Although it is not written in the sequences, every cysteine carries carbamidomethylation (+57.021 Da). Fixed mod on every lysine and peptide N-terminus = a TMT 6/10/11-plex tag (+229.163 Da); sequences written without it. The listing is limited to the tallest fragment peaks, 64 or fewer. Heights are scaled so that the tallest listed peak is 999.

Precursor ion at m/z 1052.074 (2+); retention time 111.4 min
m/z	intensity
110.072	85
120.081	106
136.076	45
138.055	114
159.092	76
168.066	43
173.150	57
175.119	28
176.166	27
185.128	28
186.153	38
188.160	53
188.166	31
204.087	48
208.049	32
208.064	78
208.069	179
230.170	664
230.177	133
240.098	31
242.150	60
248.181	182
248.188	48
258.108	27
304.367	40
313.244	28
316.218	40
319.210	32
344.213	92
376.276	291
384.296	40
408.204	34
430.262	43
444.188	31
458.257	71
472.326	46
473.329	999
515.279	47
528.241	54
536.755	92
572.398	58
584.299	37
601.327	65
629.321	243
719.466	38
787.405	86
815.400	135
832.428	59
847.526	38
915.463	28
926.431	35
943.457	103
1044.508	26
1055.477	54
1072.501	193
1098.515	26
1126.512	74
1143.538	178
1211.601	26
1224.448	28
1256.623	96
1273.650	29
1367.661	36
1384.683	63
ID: NNGNWQEALQFVPK (99%)
Modified residues: only the fixed ones | Chemical formula: C90[13C]8H149N23[15N]2O26 | Matched intensity: 70% | Backbone bonds with an ion: 13 of 13 | Species: Homo sapiens | Neutral mass: 2102.133 Da | Order not shown by the fragments: none
Ions assigned: imm F at 120.081 | imm W at 159.092 | int AL at 185.128 | tag ion at 230.170 | int QE-H2O at 240.098 | int LQ at 242.150 | int QE at 258.108 | a1+ at 316.218 | b1+ at 344.213 | y1+ at 376.276 | a2+ at 430.262 | int WQE at 444.188 | b2+ at 458.257 | y2+ at 473.329 | b3+ at 515.279 | y3+ at 572.398 | a4+ at 601.327 | b4+ at 629.321 | y4+ at 719.466 | a5+ at 787.405 | b5+ at 815.400 | y5+ at 847.526 | a6+ at 915.463 | b6-NH3+ at 926.431 | b6+ at 943.457 | a7+ at 1044.508 | b7-NH3+ at 1055.477 | b7+ at 1072.501 | b8-NH3+ at 1126.512 | b8+ at 1143.538 | b9+ at 1256.623 | b10-NH3+ at 1367.661 | b10+ at 1384.683

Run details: Species: Homo sapiens. The sample: run type: fraction series; material: cells; fraction: 6. enzyme=trypsin. Fragment spectra were generated by HCD and measured on Q Exactive HF.